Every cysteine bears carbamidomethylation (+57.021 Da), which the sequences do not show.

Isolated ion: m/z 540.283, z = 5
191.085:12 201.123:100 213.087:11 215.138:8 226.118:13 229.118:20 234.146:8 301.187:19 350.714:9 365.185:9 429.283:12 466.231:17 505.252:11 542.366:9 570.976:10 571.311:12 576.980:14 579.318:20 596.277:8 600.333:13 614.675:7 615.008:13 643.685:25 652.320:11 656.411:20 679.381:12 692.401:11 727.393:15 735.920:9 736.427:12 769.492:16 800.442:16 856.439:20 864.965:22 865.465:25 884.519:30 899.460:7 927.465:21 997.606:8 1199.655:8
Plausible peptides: {"MPDVHFKSPQISMSDIDLNLKGPK": 0.90}
Theoretical neutral mass: 2696.3666 Da | From protein: Neuroblast differentiation-associated protein AHNAK (AHNAK, Q09666) | Taxon: Homo sapiens | Measured neutral mass: 2696.379 Da
Peak annotations: y3 +GPK = 301.187 | y4 +K = 429.283 | y5 +L = 542.366 | y6 +N = 656.411 | y7 +L = 769.492 | y8 +D = 884.519 | y9 +I = 997.606 | y11 +SD = 1199.655 | y11^2+ = 600.333

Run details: In terms of species, the sample is from Homo sapiens. Sample conditions: clinical group: rheumatoid arthritis; material: CD14+ monocytes; method: LC-MS/MS Q Exactive. The digesting enzyme was trypsin. The fragmentation method was HCD.